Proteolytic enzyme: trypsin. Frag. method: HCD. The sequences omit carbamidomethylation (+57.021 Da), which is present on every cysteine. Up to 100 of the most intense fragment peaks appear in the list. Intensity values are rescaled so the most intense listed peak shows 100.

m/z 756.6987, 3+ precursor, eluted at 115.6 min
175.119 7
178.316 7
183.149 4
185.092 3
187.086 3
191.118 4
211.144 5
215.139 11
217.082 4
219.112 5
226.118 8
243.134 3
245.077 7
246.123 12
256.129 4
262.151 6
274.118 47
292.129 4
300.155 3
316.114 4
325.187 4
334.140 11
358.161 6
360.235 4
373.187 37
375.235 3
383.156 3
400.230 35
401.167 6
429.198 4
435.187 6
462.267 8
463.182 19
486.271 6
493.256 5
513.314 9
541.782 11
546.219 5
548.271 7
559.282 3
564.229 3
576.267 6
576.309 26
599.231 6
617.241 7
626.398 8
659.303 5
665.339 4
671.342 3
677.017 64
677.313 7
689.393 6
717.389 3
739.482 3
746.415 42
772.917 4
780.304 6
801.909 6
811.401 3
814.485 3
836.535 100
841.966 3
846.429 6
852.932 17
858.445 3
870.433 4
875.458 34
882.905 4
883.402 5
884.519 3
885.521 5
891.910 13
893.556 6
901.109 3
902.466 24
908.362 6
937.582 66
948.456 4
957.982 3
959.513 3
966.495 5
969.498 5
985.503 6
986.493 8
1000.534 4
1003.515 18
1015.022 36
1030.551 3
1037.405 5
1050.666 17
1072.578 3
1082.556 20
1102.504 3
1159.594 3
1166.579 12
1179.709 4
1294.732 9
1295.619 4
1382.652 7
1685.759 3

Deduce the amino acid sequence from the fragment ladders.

Precursor neutral mass is 2267.074 Da (m/z 756.6987, charge state 3+).

Stepping through the y ions from the C-terminus, beginning from water plus a proton (19.018):
y1 175.119: +156.101 = R
y2 262.151: +87.032 = S
y3 375.235: +113.084 = L/I
y4 462.267: +87.032 = S
y5 576.309: +114.042 = N
y6 689.393: +113.084 = L/I
y7 746.415: +57.022 = G
y8 875.458: +129.043 = E
y9 1003.515: +128.057 = Q
y10 1166.579: +163.064 = Y
y11 1295.619: +129.040 = E
y12 1382.652: +87.033 = S
y? 1685.759: +303.107 = a gap, not read here
Subtracting the last y ion from MH+: 582.32 = a gap, not read here

Stepping through the b ions from the N-terminus, beginning from a proton (1.007):
b2 274.118: +273.111 = a mass that would fit C(+57.02) + L/I, or S + W
b3 373.187: +99.069 = V
b4 486.271: +113.084 = L/I
b? 1102.504: +616.233 = a gap, not read here

The complement of y 1685.759 lies 97.06 from b 486.271: P

From these steps alone: [273.111 Da]VLP[303.107 Da]SEYQEGLNSLSR. L is written for L/I.

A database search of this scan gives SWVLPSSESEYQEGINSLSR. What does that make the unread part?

- SW: calculated 273.111, observed 273.111
- SSE: calculated 303.107, observed 303.107
The whole peptide comes to 2267.071 Da, against 2267.074 measured.

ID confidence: near certain
Interpreted peaks:
* 175.119 = y1+
* 262.151 = y2+
* 375.235 = y3+
* 462.267 = y4+
* 576.309 = y5+
* 689.393 = y6+
* 746.415 = y7+
* 875.458 = y8+
* 1003.515 = y9+
* 1166.579 = y10+
* 1295.619 = y11+
* 1382.652 = y12+
* 1685.759 = y15+
* 891.910 = y16++
* 948.456 = y17++
* 274.118 = b2+
* 373.187 = b3+
* 486.271 = b4+
* 1102.504 = b10+
* 559.282 = y5-NH3+
* 985.503 = y9-H2O+
* 986.493 = y9-NH3+
* 493.256 = y9-H2O++
* 882.905 = y16-H2O++
* 883.402 = y16-NH3++
* 246.123 = a2+
* 300.155 = internal-EGI
* 401.167 = internal-PSSE
* 617.241 = internal-PSSESE
Looks chimeric with: FADEITPILIPQR (2+, m/z 756.92): b2+ 219.112, b3+ 334.140, y3+ 400.230, b4+ 463.182, y4+ 513.314, b5+ 576.267, y5+ 626.398, b6+ 677.313, y6+ 739.482, y7+ 836.535, y8+ 937.582, b9+ 1000.534, y9+ 1050.666, y10+ 1179.709, y11+ 1294.732